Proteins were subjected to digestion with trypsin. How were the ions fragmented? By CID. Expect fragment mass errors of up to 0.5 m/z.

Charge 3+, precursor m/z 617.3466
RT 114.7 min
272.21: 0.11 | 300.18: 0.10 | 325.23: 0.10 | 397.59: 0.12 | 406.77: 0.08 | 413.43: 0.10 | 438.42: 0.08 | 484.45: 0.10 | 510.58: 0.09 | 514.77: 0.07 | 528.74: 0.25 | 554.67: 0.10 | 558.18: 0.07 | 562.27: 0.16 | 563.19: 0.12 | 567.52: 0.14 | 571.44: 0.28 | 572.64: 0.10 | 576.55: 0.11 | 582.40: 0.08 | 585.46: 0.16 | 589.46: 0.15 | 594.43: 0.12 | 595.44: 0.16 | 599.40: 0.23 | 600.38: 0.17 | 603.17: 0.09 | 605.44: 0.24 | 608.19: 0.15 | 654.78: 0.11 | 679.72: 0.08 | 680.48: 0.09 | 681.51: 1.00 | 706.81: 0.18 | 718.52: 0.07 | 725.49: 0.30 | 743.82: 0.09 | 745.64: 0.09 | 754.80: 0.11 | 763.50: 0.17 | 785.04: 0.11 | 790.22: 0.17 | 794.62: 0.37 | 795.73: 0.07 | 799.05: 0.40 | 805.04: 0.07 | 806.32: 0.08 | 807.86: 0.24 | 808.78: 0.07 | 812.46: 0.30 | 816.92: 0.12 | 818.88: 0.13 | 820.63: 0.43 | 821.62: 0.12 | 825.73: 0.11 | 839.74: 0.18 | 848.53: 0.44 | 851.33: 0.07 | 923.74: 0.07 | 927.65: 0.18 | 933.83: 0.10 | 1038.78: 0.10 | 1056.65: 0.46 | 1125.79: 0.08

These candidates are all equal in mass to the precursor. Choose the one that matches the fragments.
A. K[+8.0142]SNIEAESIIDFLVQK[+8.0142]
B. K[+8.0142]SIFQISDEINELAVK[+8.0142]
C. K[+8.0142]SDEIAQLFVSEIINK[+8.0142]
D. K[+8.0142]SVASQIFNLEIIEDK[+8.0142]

B, sequence K[+8.0142]SIFQISDEINELAVK[+8.0142]. In terms of matched b and y ions, the counts are 2 for A, 22 for B, 2 for C and 2 for D.

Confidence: 0.99
Fragment ions: 325.23 (y3 +AVK[+8.0142]); 438.42 (y4 +L); 567.52 (y5 +E); 681.51 (y6 +N); 794.62 (y7 +I); 923.74 (y8 +E); 1125.79 (y10 +SD); 484.45 (b4); 725.49 (b6 +QI); 812.46 (b7 +S); 406.77 (b7^2); 927.65 (b8 +D); 1056.65 (b9 +E); 585.46 (b10^2 +I); 763.50 (b13^2 +NEL); 799.05 (b14^2 +A); 848.53 (b15^2 +V); 805.04 (y14-H2O^2); 594.43 (b5-H2O); 595.44 (b5-NH3); 576.55 (b10-H2O^2); 790.22 (b14-H2O^2); 839.74 (b15-H2O^2); 795.73 (y7 13C)